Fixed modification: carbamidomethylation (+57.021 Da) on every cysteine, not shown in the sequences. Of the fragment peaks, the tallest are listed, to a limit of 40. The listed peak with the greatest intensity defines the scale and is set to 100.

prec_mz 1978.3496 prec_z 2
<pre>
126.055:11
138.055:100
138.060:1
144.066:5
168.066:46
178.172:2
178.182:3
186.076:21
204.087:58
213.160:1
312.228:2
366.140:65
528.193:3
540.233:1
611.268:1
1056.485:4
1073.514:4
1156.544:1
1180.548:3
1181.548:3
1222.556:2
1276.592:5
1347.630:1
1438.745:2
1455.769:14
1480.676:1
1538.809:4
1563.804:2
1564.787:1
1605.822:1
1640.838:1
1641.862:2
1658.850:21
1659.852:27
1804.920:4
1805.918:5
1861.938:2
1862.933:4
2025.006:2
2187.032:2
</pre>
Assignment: VLVAPPSEEAN[Glycan:HexNAc6Hex7Fuc1]TTK at M+1
Probability: 90%
Elemental formula: C159H264N22O92
Bond coverage: 3 of 13
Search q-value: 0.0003
Protein: Excitatory amino acid transporter 2 (Slc1a2, P43006)
Position in protein: 195-208
Species: Mus musculus
Precursor neutral mass: 3954.685 Da (M+1 peak)
Explained peaks:
138.055 → ox HexNAc fragment
366.140 → ox HexHexNAc
204.087 → ox HexNAc
168.066 → ox HexNAc-2H2O
1659.852 → Y1 13C
186.076 → ox HexNAc-H2O
1658.850 → Y1
1455.769 → Y0
1805.918 → Y1+Fuc 13C
144.066 → ox HexNAc fragment
1056.485 → y10-NH3
1073.514 → y10
1862.933 → Y2 13C
1804.920 → Y1+Fuc
528.193 → ox Hex2HexNAc
1861.938 → Y2
312.228 → b3
213.160 → b2
540.233 → PPSEE internal
611.268 → PPSEEA internal

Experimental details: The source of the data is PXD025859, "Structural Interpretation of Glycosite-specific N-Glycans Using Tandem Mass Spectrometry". Recorded for this sample: organism: Mus musculus; material: brain; treatment: sialidase. The sample was digested using trypsin. Fragmentation: HCD; instrument: Orbitrap Fusion Lumos.